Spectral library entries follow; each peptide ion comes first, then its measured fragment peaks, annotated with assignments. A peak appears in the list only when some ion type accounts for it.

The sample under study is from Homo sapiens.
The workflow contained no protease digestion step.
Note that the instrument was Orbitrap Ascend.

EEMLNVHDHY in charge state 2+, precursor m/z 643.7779
136.076 55 imm(Y)
182.081 41 y1
231.098 51 a2
571.226 64 y4
634.773 100 prec-H2O^2+
670.297 29 y5
784.338 73 y6
897.427 54 y7
1028.472 34 y8
Confidence: 99%